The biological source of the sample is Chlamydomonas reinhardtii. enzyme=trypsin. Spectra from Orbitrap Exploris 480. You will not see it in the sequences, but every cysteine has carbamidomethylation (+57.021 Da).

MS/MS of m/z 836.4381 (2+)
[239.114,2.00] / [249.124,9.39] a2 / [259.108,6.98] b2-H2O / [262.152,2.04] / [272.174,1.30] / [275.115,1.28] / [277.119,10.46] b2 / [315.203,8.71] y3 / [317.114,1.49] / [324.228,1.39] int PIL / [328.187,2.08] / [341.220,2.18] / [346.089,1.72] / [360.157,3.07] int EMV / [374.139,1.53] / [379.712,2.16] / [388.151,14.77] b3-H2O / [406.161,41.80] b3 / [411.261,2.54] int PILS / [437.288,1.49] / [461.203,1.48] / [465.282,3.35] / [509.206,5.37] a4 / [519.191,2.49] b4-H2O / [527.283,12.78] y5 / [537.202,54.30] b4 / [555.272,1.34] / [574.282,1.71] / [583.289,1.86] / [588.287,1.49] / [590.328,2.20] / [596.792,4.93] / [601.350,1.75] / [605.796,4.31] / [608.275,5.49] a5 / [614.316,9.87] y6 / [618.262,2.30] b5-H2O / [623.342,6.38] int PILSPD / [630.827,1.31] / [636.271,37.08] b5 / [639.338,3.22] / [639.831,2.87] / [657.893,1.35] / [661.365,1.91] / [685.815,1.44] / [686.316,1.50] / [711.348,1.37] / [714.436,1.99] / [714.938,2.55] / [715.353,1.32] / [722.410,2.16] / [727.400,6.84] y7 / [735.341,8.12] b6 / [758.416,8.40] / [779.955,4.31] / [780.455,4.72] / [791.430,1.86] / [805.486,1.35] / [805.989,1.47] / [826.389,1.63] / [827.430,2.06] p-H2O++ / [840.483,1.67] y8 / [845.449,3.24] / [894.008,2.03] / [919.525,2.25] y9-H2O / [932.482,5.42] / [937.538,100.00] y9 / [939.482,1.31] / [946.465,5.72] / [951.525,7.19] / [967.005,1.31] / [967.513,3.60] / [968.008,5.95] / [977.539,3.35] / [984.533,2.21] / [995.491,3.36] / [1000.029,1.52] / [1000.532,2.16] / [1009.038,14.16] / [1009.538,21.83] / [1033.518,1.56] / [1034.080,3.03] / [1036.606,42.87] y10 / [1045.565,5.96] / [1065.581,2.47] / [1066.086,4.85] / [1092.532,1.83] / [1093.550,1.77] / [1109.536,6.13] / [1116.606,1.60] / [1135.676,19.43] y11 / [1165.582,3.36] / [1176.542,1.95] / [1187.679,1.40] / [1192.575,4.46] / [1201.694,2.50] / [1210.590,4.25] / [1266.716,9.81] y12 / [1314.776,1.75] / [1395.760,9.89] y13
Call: [Delta:H(2)C(2)]-YSEMVVPILSPDPAK (90%)
Mods: an acetaldehyde adduct on the N-terminus; Mass error: +1.6 ppm; Share of listed intensity explained: 66%; Cleavages seen: 10 of 14; Protein match: Cytochrome f (petA, P23577); Organism: Chlamydomonas reinhardtii; Stretches of unproven order: Y1-S2, P11-D12, P13-K15